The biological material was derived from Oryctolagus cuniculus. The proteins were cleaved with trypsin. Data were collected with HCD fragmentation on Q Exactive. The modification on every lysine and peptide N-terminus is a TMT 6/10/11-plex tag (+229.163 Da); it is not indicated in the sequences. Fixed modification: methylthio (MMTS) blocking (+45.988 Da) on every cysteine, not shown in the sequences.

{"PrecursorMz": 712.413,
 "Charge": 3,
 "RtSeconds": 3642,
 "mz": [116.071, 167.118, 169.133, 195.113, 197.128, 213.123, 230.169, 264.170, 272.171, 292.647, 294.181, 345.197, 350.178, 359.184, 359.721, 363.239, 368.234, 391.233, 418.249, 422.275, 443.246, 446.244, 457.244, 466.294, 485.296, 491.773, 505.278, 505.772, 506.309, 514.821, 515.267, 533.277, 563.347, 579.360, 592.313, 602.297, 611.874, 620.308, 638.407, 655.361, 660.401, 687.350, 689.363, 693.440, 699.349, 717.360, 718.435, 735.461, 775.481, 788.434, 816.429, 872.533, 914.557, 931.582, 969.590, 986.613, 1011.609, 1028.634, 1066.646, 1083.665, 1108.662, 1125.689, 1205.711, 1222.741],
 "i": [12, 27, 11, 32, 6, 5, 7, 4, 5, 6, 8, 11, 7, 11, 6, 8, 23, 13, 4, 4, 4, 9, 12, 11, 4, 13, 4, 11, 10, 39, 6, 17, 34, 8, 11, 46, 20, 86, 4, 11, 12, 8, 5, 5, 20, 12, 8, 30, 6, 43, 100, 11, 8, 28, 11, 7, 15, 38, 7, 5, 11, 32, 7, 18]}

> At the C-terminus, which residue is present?
R, that is, arginine.

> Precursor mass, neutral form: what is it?
Using (m/z − 1.00728) × 3, the mass is 2134.217 Da.

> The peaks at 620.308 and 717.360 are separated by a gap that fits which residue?
That is a gap of 97.052, so it matches proline (P) (residue mass 97.053).

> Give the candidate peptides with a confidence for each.
DTSSPVPPPPPVPPLRPR, probability 99%

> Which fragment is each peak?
{"272.171": "y2", "638.407": "y5", "735.461": "y6", "368.234": "y6^2", "931.582": "y8", "466.294": "y8^2", "1028.634": "y9", "514.821": "y9^2", "1125.689": "y10", "563.347": "y10^2", "1222.741": "y11", "611.874": "y11^2", "660.401": "y12^2", "345.197": "b1", "446.244": "b2", "533.277": "b3", "620.308": "b4", "717.360": "b5", "816.429": "b6", "718.435": "y6-NH3", "359.721": "y6-NH3^2", "914.557": "y8-NH3", "1011.609": "y9-NH3", "506.309": "y9-NH3^2", "1108.662": "y10-NH3", "1205.711": "y11-NH3", "515.267": "b3-H2O", "602.297": "b4-H2O", "699.349": "b5-H2O", "418.249": "a2", "505.278": "a3", "592.313": "a4", "689.363": "a5", "788.434": "a6", "167.118": "int PP-CO", "169.133": "int PV-CO", "195.113": "int PP", "197.128": "int PV", "294.181": "int PVP", "391.233": "int PVPP", "230.169": "intact tag"}